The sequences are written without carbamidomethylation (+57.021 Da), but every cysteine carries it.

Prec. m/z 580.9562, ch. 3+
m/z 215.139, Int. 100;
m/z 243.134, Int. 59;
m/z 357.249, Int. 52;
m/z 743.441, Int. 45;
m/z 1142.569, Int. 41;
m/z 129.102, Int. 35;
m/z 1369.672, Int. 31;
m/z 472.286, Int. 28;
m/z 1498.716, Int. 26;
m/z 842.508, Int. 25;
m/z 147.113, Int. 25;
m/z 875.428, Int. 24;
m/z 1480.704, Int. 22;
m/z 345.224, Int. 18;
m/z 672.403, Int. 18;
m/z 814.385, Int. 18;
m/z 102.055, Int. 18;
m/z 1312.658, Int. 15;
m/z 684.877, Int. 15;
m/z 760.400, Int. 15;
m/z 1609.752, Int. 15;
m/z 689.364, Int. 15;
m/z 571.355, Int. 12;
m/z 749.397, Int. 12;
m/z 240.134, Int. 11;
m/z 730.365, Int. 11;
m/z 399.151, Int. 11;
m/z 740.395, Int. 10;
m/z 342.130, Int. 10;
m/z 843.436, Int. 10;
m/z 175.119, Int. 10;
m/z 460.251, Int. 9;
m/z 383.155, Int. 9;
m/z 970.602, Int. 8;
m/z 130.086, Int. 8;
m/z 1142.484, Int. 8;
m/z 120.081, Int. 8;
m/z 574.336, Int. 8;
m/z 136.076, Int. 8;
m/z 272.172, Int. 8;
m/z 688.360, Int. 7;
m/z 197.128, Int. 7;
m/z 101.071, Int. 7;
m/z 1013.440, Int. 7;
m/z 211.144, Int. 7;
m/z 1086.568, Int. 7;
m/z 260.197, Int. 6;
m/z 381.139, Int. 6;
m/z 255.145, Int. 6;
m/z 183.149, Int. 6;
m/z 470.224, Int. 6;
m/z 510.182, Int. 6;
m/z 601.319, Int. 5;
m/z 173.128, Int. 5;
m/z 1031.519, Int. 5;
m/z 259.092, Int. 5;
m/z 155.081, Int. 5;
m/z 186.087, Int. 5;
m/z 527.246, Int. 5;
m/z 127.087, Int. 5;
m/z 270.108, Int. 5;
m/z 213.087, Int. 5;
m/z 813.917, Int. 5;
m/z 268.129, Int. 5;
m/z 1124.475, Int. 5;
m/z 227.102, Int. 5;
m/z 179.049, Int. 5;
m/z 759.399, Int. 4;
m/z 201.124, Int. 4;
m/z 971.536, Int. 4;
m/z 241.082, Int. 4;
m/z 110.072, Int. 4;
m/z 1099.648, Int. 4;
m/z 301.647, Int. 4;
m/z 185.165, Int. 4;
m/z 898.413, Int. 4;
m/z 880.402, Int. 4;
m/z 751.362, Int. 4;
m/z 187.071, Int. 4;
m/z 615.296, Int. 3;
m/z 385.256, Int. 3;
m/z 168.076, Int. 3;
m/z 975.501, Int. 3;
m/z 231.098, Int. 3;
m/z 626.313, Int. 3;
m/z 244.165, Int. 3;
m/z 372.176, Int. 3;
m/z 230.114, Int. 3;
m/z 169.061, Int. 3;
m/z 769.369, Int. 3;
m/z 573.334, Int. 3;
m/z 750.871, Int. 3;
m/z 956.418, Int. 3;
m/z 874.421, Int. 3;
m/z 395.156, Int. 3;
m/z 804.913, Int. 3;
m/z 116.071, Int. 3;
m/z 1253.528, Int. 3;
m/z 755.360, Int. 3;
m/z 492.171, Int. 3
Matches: {"LEEGPEDKLEEDPLK": "99%"}
Theoretical neutral mass: 1739.8465 Da; Order taken from the database: P5-E6, E11-D12
Peaks accounted for:
* 102.055 = immonium E
* 129.102 = y1-H2O
* 130.086 = y1-NH3
* 147.113 = y1
* 215.139 = a2
* 243.134 = b2
* 260.197 = y2
* 342.130 = internal-PED
* 357.249 = y3
* 372.176 = b3
* 399.151 = internal-GPED
* 470.224 = internal-PEDK
* 601.319 = y5
* 730.365 = y6
* 814.385 = y14++
* 843.436 = y7
* 880.402 = b8-H2O
* 898.413 = b8
* 971.536 = y8
* 1086.568 = y9
* 1312.658 = y11
* 1369.672 = y12
* 1480.704 = y13-H2O
* 1498.716 = y13
* 1609.752 = y14-H2O

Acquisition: In terms of species, the sample is from Xenopus laevis. Experimental condition: material: calvaria bone (frontoparietal); time: stage NF60 (metamorphic tadpole). Protease used: trypsin. Acquisition instrument: Q Exactive HF-X. These are deconvoluted peaks, so an ion of higher charge, the precursor included, can appear at its 1+ m/z.